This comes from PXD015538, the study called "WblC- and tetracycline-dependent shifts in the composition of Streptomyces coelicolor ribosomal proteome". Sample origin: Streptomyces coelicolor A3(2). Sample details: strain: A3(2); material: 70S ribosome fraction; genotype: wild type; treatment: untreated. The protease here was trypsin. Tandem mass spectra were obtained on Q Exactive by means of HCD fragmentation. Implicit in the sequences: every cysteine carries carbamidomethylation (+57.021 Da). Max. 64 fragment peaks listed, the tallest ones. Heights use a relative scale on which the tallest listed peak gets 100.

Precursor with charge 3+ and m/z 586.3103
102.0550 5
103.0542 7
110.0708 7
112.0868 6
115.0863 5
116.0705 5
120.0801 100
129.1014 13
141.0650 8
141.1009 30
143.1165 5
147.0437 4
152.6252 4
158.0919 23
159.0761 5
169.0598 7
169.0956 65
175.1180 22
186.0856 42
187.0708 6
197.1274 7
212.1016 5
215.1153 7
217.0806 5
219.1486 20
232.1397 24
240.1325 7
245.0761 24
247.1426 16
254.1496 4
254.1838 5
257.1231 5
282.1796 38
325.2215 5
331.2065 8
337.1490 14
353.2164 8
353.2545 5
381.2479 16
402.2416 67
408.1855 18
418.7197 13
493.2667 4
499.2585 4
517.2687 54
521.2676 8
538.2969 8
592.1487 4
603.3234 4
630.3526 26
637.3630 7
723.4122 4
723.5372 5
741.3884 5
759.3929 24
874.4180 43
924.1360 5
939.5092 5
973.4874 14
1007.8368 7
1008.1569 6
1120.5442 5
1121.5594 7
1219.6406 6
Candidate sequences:
#1 ANAPAIVFVDEIDAVGR (0.99)
Mods: none
Molecular formula: C78H125N21O25
Monoisotopic mass: 1755.9155 Da
Precursor mass error: -3.7 ppm
Intensity explained: 83%
Cleavages seen: 13 of 16
Protein match: ATP-dependent zinc metalloprotease FtsH (ftsH, Q9X8I4)
Residues: 250-266
Species: Streptomyces coelicolor
Order not shown by the fragments: A1-N2, P4-I6
Peaks accounted for: 120.0801 immonium F, 402.2416 y4, 169.0956 int(AP), 517.2687 y5, 874.4180 y8, 186.0856 b2, 282.1796 int(PAI), 141.1009 int(AP-CO), 630.3526 y6, 245.0761 int(DE), 759.3929 y7, 232.1397 y2, 158.0919 a2, 175.1180 y1, 219.1486 int(VF-CO), 408.1855 b5-NH3, 247.1426 int(VF), 381.2479 int(PAIV), 973.4874 y9, 337.1490 b4-NH3, 331.2065 y3, 521.2676 b6-NH3, 353.2164 int(APAI), 538.2969 b6, 240.1325 int(APA), 169.0598 b2-NH3, 637.3630 b7, 215.1153 y2-NH3, 187.0708 int(DA), 112.0868 immonium R-NH3, 102.0550 immonium E, 741.3884 y7-H2O, 1120.5442 y10, 257.1231 b3, 159.0761 int(DA-CO), 217.0806 int(DE-CO), 499.2585 y5-H2O